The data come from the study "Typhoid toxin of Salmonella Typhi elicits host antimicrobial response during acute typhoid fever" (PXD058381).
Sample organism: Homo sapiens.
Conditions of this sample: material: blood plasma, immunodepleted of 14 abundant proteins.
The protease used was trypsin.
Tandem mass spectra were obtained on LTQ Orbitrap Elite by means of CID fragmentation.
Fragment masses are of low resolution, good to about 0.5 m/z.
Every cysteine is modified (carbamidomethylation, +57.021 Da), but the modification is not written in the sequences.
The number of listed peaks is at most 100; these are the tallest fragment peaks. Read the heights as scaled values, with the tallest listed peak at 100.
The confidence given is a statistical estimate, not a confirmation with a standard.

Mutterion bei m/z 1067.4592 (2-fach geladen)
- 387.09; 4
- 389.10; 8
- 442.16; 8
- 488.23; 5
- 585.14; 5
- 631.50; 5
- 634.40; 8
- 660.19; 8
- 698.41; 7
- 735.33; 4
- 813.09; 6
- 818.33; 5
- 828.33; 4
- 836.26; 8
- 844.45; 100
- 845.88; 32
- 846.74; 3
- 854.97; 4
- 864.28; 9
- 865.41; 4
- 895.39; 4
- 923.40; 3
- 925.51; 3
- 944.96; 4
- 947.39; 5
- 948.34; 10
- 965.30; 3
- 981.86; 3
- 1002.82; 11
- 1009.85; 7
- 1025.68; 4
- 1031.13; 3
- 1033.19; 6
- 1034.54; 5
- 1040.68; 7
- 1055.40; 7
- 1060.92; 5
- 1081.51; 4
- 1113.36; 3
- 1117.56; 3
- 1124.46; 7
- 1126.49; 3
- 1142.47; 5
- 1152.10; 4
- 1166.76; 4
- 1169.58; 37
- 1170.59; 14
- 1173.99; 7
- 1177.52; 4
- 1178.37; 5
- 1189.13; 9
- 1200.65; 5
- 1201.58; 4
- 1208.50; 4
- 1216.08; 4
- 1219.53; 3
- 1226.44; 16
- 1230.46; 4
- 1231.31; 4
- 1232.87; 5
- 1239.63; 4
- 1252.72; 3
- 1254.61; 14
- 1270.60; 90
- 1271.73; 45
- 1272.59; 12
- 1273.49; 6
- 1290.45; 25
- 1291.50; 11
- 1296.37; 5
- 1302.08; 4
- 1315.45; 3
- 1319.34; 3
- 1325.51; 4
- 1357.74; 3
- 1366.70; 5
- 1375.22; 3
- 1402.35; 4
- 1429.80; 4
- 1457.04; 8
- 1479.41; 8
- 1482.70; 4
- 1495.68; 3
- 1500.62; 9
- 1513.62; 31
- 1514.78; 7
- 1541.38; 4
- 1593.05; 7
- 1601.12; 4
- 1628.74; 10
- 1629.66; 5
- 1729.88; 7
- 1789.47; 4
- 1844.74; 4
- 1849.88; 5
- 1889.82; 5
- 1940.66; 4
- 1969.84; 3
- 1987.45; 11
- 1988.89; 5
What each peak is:
634.40: y5
844.45: y7 +PI
1169.58: y10 +N[Ammonia-loss]DI
1270.60: y11 +T
1513.62: y13 +GW
1628.74: y14 +D
1729.88: y15 +T
1844.74: y16 +D
1002.82: y17 2+ +C
864.28: b7
965.30: b8 +T
1177.52: b10 +N[Ammonia-loss]D
1290.45: b11 +I
1500.62: b13 +PI
1252.72: y11-H2O
1495.68: y13-H2O
387.09: b3-H2O
488.23: b4-H2O
660.19: b6-H2O
947.39: b8-H2O
948.34: b8-NH3
1969.84: b17-H2O
836.26: a7
1170.59: y10 M+1
1271.73: y11 M+1
1291.50: b11 M+1
1514.78: y13 M+1
1629.66: y14 M+1
Possible peptides:
1) ECDTDGWTN[Ammonia-loss]DIPICEVVK: tentative
Observed mass: 2132.904 Da